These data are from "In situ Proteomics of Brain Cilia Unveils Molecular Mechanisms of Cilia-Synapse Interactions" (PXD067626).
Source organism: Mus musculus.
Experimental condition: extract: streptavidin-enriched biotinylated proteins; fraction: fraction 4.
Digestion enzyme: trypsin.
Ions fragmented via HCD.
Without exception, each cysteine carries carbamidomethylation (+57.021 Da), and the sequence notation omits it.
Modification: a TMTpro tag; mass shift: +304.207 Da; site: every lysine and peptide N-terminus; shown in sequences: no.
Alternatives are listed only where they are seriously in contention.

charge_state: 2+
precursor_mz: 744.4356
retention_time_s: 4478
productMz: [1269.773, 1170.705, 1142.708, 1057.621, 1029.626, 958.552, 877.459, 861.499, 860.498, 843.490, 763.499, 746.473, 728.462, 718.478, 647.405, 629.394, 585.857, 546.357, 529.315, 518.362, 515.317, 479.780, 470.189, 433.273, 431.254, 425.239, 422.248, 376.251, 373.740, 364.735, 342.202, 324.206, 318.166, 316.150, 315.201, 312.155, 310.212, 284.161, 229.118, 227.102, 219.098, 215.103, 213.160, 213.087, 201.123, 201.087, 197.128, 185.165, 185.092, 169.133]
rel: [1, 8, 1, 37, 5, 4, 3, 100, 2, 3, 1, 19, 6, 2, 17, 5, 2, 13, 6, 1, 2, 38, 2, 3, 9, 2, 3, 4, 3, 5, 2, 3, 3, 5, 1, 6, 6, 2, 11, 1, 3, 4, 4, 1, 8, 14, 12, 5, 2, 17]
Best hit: AGLTVDPVIVEA (99%)
Chemical formula: C61[13C]7H115N13[15N]2O21; Explained intensity: 83%; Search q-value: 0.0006; Taxon: Mus musculus; Stretches of unproven order: E11-A12
Assigned peaks: 861.499: b6, 1057.621: b8, 746.473: b5, 647.405: b4, 169.133: int PV-CO, 201.087: y2-H2O, 546.357: b3, 197.128: int PV, 229.118: int VE, 431.254: y4, 1170.705: b9, 201.123: int TV, 728.462: b5-H2O, 312.155: int VDP, 310.212: int PVI, 185.165: int VI-CO, 316.150: int TVD, 629.394: b4-H2O, 1029.626: a8, 376.251: b1, 958.552: b7, 213.160: int VI, 215.103: int VD, 318.166: y3, 433.273: b2, 843.490: b6-H2O, 219.098: y2, 185.092: int DP-CO, 718.478: a5, 425.239: int DPVI, 342.202: int IVE, 213.087: int DP, 1142.708: a9, 518.362: a3, 1269.773: b10